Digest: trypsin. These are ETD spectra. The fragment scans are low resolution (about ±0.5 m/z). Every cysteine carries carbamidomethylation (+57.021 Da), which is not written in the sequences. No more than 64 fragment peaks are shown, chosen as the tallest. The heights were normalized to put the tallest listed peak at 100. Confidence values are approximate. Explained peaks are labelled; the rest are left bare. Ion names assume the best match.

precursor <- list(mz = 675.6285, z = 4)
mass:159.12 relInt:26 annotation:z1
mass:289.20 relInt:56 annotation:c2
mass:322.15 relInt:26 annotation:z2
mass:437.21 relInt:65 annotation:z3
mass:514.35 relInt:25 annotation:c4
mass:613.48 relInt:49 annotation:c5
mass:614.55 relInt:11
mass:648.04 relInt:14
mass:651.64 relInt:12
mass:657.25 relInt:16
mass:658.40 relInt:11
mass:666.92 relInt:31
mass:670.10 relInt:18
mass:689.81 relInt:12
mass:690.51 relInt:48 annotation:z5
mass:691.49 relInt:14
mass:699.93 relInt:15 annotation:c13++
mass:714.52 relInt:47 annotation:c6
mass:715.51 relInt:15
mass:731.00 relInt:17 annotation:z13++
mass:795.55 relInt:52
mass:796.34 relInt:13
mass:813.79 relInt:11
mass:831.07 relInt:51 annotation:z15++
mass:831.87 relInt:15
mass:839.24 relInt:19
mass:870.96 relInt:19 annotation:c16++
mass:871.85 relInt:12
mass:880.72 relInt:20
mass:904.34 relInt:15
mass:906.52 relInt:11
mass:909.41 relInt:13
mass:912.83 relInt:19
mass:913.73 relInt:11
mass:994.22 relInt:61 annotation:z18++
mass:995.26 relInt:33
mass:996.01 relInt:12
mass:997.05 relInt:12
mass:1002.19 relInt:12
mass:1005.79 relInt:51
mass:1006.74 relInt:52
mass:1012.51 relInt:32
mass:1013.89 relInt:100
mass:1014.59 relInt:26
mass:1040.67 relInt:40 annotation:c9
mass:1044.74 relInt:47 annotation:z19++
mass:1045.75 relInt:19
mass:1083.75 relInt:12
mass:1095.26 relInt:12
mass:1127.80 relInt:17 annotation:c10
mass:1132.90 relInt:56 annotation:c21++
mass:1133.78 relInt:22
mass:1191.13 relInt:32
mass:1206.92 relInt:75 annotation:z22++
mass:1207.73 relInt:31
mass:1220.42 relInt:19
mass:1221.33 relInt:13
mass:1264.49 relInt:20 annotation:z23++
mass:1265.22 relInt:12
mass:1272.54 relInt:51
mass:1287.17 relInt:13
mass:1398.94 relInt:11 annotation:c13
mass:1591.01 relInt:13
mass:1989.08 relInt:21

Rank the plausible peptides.
RDKPVTVVQSIGTEVIGTLRPDYR
Reliability: high, 99%

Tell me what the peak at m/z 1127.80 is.
m/z 1127.80 = c10; the first 10 residues (RDKPVTVVQS), charge 1+.

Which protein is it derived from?
Hepatic and glial cell adhesion molecule (Hepacam, Q640R3, Mus musculus), residues 73 to 96.